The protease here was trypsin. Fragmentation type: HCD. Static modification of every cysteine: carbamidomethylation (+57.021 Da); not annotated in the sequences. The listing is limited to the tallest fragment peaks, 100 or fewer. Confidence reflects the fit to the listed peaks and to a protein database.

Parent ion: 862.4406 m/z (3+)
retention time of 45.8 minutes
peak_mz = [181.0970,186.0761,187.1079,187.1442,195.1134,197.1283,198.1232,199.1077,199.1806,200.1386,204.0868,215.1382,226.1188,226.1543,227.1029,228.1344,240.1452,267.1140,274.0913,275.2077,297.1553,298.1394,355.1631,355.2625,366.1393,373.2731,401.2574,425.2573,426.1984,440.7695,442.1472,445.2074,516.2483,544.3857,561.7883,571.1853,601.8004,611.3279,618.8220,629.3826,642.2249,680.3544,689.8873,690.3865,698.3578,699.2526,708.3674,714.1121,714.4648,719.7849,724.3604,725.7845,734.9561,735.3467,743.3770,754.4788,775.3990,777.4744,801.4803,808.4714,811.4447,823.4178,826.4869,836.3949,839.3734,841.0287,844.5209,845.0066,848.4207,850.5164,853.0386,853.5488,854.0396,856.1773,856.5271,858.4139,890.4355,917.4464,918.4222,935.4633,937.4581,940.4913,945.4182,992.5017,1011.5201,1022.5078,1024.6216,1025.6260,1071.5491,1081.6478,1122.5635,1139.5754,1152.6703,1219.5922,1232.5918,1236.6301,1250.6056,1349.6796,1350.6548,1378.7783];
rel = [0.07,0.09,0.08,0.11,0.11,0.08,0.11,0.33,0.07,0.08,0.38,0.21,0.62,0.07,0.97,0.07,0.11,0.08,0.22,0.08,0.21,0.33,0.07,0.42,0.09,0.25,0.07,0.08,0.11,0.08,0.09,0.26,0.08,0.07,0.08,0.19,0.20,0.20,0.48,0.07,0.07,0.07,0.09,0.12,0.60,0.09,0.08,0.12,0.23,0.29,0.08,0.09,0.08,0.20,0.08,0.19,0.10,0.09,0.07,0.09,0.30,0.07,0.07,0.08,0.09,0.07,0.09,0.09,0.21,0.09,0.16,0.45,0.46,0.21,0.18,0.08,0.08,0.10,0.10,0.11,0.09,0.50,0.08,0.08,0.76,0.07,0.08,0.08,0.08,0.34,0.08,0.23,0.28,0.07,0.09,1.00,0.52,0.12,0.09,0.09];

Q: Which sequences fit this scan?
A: [-17.0265]-QIYGAKGFSLSDVPQAEISGEHLR - firm, 99%

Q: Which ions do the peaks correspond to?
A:
* 197.1283 = a2
* 297.1553 = PQA internal
* 425.2573 = y3
* 426.1984 = PQAE internal
* 445.2074 = b4
* 516.2483 = b5
* 561.7883 = y10-NH3^2+
* 611.3279 = y5
* 618.8220 = y11^2+
* 680.3544 = y6-H2O
* 698.3578 = y6
* 811.4447 = y7
* 823.4178 = b16^2+
* 848.4207 = b8
* 917.4464 = b9-H2O
* 918.4222 = b9-NH3
* 935.4633 = b9
* 940.4913 = y8
* 1011.5201 = y9
* 1122.5635 = y10-NH3
* 1139.5754 = y10
* 1219.5922 = y11-NH3
* 1232.5918 = b12-H2O
* 1236.6301 = y11
* 1250.6056 = b12
* 1349.6796 = b13

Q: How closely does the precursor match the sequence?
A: The error is +3.0 ppm relative to the theoretical m/z of 862.4380.

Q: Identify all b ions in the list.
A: b4, b5, b8, b9, b12, b13 and b16.

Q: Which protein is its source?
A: Glypican-1 (GPC1, P35052), residues 37 to 60.